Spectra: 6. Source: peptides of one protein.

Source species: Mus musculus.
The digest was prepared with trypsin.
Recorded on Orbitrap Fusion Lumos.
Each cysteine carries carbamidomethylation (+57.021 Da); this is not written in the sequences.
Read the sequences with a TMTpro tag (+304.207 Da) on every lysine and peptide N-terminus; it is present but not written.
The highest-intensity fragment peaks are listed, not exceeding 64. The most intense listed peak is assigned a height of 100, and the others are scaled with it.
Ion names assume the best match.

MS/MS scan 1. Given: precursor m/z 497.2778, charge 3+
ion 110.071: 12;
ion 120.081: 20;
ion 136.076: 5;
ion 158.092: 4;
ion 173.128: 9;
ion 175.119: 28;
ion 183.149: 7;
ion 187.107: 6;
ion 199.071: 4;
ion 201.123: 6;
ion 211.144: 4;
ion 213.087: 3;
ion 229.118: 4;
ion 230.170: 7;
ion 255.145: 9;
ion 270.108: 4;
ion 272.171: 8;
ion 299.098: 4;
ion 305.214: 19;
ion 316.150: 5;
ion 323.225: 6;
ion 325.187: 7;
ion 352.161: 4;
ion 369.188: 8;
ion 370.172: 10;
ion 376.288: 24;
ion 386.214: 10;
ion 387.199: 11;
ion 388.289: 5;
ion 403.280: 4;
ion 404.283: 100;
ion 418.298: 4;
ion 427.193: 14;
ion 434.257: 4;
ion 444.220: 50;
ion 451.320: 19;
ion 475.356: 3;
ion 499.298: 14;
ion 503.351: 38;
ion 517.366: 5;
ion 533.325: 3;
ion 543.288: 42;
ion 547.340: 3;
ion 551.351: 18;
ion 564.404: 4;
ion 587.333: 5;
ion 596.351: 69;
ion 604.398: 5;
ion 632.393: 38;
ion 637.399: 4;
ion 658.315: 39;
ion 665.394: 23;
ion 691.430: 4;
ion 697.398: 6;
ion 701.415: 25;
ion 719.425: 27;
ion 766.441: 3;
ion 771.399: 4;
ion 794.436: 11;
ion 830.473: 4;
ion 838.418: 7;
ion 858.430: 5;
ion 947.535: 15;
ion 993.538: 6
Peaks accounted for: {"b1": 404.28, "y4": 444.22, "y5": 543.29, "y6": 658.32, "b3": 632.39, "b2": 503.35, "y1": 175.12, "b4": 719.43, "b4-H2O": 701.42, "a1": 376.29, "cleaved tag": 305.21, "b6": 947.54, "y4-NH3": 427.19, "y3": 387.20, "y3-NH3": 370.17, "internal SL-CO": 173.13, "y3-H2O": 369.19, "internal SL": 201.12, "y8": 858.43, "a3": 604.40, "internal VES": 316.15, "internal VE": 229.12, "a4": 691.43, "internal GPD": 270.11, "y1-NH3": 158.09, "y7": 771.40, "internal PD": 213.09, "a2": 475.36}
Best match: VVESLDVGPDR
Est. probability: 99%
Close rivals: none found

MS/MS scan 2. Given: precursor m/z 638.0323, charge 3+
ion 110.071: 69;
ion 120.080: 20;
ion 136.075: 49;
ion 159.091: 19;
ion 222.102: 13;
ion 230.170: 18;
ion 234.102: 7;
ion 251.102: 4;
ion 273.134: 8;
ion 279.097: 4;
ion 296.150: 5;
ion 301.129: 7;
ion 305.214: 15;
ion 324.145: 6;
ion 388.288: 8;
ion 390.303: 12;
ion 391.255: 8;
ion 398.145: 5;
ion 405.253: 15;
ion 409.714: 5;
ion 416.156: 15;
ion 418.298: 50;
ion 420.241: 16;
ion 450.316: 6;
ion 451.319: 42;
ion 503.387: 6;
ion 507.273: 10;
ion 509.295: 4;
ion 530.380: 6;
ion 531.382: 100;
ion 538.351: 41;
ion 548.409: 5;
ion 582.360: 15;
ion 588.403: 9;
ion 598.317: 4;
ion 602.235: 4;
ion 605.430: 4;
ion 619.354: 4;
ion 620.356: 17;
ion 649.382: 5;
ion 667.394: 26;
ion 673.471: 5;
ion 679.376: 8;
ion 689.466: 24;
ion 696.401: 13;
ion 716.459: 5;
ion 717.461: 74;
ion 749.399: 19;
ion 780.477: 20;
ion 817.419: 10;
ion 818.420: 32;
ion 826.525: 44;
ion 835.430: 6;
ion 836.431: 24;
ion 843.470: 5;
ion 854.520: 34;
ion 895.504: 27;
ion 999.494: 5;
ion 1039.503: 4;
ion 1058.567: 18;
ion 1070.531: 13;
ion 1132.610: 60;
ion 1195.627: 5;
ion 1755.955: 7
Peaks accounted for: {"b2": 531.38, "b3": 717.46, "Imm-H": 110.07, "b6": 1132.61, "b1": 418.30, "Imm-Y": 136.08, "a4": 826.53, "y1": 451.32, "y2": 538.35, "b4": 854.52, "y5": 895.50, "y3": 667.39, "a3": 689.47, "y4": 780.48, "Imm-W": 159.09, "y6": 1058.57, "cleaved tag": 305.21, "internal HYD": 416.16, "a1": 390.30, "internal HY-CO": 273.13, "internal HY": 301.13, "a2": 503.39, "internal WH": 324.15, "y7": 1195.63, "internal WH-CO": 296.15, "y3-H2O": 649.38, "b5++": 509.30, "y7++": 598.32, "internal WHYD": 602.24, "internal YD-CO": 251.10, "internal YD": 279.10}
Best match: LLWHYDLESK
Est. probability: 99%
Close rivals: none found

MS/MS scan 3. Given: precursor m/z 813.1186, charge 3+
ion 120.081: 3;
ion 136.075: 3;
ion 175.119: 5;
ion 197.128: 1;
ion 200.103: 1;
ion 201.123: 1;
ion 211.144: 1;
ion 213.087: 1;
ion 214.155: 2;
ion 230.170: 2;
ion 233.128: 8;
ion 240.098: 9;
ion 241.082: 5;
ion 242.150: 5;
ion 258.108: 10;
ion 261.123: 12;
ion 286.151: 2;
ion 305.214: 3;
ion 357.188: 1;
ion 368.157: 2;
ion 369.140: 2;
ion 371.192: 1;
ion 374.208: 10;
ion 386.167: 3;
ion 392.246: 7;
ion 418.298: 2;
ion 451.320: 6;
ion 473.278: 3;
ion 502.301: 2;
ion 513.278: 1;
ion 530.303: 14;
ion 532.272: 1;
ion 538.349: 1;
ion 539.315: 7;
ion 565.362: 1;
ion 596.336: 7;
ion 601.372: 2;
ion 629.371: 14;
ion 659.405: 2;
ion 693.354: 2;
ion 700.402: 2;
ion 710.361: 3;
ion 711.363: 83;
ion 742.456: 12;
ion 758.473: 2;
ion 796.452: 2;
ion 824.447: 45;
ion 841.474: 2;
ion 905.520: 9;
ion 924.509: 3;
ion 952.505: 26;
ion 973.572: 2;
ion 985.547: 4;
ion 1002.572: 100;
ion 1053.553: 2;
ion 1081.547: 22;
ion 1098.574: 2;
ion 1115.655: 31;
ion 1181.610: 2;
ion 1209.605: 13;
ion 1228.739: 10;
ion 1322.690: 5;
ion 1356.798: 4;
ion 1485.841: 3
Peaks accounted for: {"y9": 1002.57, "b4": 711.36, "b5": 824.45, "y10": 1115.66, "b6": 952.51, "b7": 1081.55, "y5": 530.30, "y6": 629.37, "b8": 1209.61, "y7": 742.46, "internal PY": 261.12, "internal LPY": 374.21, "internal QE": 258.11, "y11": 1228.74, "internal QE-H2O": 240.10, "y8": 905.52, "internal PY-CO": 233.13, "b3": 596.34, "b1": 392.25, "b2": 539.32, "y1": 175.12, "b9": 1322.69, "internal LQ": 242.15, "y12": 1356.80, "y9-NH3": 985.55, "y4": 473.28, "Imm-F": 120.08, "cleaved tag": 305.21, "y13": 1485.84, "a6": 924.51, "internal QEQ": 386.17, "Imm-Y": 136.08, "internal QEQ-H2O": 368.16, "a5": 796.45, "internal LQ-CO": 214.16, "a7": 1053.55, "a8": 1181.61, "b4-H2O": 693.35, "y2-NH3": 286.15, "internal LP": 211.14, "y3-NH3": 357.19, "y5-NH3": 513.28, "internal AQ": 200.10, "internal LQE": 371.19}
Best match: SFGDLQEQILPYLVGVAQR
Est. probability: 99%
Close rivals: none found

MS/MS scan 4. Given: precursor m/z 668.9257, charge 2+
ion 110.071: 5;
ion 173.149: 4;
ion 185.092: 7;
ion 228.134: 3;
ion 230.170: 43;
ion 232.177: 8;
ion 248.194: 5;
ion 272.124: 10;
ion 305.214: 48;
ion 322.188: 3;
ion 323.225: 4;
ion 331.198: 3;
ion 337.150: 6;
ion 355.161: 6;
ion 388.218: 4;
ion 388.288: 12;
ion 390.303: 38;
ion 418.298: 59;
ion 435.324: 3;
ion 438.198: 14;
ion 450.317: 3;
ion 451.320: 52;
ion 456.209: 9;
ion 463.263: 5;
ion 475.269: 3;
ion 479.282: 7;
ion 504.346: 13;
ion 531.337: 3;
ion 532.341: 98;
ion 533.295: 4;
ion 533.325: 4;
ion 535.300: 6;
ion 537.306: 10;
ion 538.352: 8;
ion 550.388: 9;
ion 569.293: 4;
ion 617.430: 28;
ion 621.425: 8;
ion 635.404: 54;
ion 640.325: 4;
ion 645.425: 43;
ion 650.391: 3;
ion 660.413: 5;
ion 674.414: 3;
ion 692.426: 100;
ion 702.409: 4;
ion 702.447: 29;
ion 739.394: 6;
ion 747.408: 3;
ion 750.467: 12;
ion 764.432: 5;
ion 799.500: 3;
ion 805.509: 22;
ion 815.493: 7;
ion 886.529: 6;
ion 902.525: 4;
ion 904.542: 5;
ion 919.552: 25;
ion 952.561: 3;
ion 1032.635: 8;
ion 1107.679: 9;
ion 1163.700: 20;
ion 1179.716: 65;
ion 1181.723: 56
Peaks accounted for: {"y4": 692.43, "b2": 532.34, "b1": 418.30, "y3": 635.40, "y1": 451.32, "cleaved tag": 305.21, "b3": 645.43, "a1": 390.30, "b4": 702.45, "a3": 617.43, "y6": 919.55, "y5": 805.51, "a2": 504.35, "y2": 538.35, "internal PS": 185.09, "b6": 886.53, "precursor-NH3++": 660.41, "y6-NH3": 902.53, "internal NI": 228.13, "y4-H2O": 674.41, "b5": 799.50}
Best match: LNIGPSK
Est. probability: 99%
Close rivals: none found

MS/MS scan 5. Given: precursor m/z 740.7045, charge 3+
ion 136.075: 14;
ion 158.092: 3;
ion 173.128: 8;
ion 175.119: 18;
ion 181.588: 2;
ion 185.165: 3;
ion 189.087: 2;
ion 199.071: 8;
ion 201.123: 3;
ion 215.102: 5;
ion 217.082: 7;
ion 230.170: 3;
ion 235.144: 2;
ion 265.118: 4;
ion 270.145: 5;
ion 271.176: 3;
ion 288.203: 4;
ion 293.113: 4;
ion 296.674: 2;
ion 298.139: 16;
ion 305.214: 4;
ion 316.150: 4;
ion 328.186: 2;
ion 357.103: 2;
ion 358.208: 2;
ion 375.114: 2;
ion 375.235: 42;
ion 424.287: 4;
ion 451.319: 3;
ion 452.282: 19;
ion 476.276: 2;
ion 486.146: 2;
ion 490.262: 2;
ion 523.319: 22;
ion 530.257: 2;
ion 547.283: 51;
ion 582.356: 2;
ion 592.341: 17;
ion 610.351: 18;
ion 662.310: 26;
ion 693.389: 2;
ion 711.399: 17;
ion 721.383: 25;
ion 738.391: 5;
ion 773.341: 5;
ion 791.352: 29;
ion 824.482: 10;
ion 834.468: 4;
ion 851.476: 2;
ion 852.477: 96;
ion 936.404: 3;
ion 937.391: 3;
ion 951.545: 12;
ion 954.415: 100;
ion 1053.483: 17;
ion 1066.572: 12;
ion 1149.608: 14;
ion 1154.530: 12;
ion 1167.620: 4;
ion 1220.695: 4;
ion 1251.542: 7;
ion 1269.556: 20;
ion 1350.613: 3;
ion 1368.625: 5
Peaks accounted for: {"y8": 954.42, "b5": 852.48, "y5": 547.28, "y3": 375.24, "y7": 791.35, "y6": 662.31, "b4-H2O": 721.38, "b2": 523.32, "y11": 1269.56, "b1": 452.28, "b3": 610.35, "y1": 175.12, "y9": 1053.48, "b3-H2O": 592.34, "internal VDT-H2O": 298.14, "Imm-Y": 136.08, "b8-H2O": 1149.61, "y10": 1154.53, "b6": 951.55, "b7": 1066.57, "a5": 824.48, "internal TV-CO": 173.13, "internal SE-H2O": 199.07, "y11-H2O": 1251.54, "internal SE": 217.08, "y7-H2O": 773.34, "internal VD": 215.10, "y12": 1368.63, "internal YE-CO": 265.12, "internal YE": 293.11, "y2": 288.20, "a1": 424.29, "internal VDT": 316.15, "b5-H2O": 834.47, "cleaved tag": 305.21, "b8": 1167.62, "y8-NH3": 937.39, "y1-NH3": 158.09, "y2-NH3": 271.18, "y8-H2O": 936.40, "internal TV": 201.12, "y12-H2O": 1350.61, "y3-NH3": 358.21, "y5-NH3": 530.26, "y4": 490.26, "internal IVD": 328.19, "internal SE-CO": 189.09, "a3": 582.36, "internal DGDS": 375.11}
Best match: FASEIVDTVYEDGDSIR
Est. probability: 99%
Close rivals: none found

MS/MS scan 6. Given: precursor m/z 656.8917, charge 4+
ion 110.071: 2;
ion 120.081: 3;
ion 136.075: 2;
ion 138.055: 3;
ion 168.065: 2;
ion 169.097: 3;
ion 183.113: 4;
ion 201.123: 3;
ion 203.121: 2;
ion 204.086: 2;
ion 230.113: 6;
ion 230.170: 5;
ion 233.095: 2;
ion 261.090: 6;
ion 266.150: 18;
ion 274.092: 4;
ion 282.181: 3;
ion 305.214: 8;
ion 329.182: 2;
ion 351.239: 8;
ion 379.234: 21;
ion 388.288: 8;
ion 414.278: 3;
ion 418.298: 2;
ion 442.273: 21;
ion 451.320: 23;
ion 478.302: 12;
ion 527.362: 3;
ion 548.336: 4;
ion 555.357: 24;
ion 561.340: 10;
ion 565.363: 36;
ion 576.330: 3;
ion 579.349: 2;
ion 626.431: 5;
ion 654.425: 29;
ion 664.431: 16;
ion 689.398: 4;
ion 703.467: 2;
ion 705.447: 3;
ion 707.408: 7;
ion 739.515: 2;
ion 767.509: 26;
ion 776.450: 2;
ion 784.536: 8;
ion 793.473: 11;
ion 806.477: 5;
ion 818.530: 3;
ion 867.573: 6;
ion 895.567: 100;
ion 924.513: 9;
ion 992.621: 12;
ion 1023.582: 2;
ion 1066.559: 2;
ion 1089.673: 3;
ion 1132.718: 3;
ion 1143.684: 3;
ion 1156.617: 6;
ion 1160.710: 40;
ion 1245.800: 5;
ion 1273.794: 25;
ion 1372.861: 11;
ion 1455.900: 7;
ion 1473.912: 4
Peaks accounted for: {"b5": 895.57, "b8": 1160.71, "y2": 565.36, "b3": 654.43, "b4": 767.51, "b9": 1273.79, "b2": 555.36, "y1": 451.32, "internal PPAI": 379.23, "b1": 442.27, "internal PPA": 266.15, "y3": 664.43, "b6": 992.62, "internal PPAIV": 478.30, "b10": 1372.86, "y4": 793.47, "y5": 924.51, "cleaved tag": 305.21, "b11-H2O": 1455.90, "a5": 867.57, "internal TQ": 230.11, "internal ME": 261.09, "a3": 626.43, "a9": 1245.80, "b11": 1473.91, "y2-NH3": 548.34, "internal VT-H2O": 183.11, "a8": 1132.72, "a2": 527.36, "b8-NH3": 1143.68, "internal VT": 201.12, "a1": 414.28, "y7++": 576.33, "internal PAI": 282.18, "b7": 1089.67, "internal PA": 169.10, "internal VTQ": 329.18, "internal PPAIVT": 579.35, "Imm-H": 110.07, "a4": 739.52, "y6": 1023.58, "y4-NH3": 776.45, "internal ME-CO": 233.10}
Best match: HIVLQPPAIVTQVMEVNK
Est. probability: 99%
Close rivals: none found

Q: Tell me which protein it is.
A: Collagen alpha-3(VI) chain (Col6a3, E9PWQ3).